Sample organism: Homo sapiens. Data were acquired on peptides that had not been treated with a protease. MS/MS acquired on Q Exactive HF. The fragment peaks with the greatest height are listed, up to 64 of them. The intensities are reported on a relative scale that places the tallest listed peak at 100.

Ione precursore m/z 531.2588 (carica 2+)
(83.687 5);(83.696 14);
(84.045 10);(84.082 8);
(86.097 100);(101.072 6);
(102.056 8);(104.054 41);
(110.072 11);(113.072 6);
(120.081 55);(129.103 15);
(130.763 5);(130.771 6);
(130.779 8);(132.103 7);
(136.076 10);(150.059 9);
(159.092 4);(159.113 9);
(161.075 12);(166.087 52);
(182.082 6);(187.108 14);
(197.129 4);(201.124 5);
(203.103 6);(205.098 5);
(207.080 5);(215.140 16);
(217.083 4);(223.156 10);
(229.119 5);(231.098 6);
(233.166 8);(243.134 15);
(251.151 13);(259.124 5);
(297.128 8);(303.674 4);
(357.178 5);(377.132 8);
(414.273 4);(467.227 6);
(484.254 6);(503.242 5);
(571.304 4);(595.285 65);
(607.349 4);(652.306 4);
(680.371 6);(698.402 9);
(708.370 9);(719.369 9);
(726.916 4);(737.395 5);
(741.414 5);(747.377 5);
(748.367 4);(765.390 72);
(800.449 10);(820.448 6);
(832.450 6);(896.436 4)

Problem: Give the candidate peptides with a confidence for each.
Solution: HITDQIGMF
Confidence: 85%
Next best: DFGKFLGMF (15%)
The fragments do not clearly separate these candidates.

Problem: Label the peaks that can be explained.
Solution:
- Q-NH3 immonium, 84.045
- L/I immonium, 86.097
- Q immonium, 101.072
- M immonium, 104.054
- H immonium, 110.072
- F immonium, 120.081
- y1, 166.087
- internal IT-H2O, 197.129
- internal IT, 215.140
- internal TD, 217.083
- a2, 223.156
- b2, 251.151
- y2, 297.128
- internal DQI, 357.178
- b4, 467.227
- b5, 595.285
- a6, 680.371
- b6, 708.370
- a7, 737.395
- b7-H2O, 747.377
- b7-NH3, 748.367
- b7, 765.390
- b8, 896.436

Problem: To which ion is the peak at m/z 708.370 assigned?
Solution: The signal at m/z 708.370 corresponds to b6, namely the first 6 residues (HITDQI), charge 1+.

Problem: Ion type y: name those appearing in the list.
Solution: y1 and y2.

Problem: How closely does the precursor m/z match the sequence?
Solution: Compared with the calculated m/z (531.2579), the error amounts to +1.8 ppm.

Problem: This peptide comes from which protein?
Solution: Aspartate aminotransferase, mitochondrial (GOT2, P00505), residues 373 to 381; it is shared, with other genes numbering 1.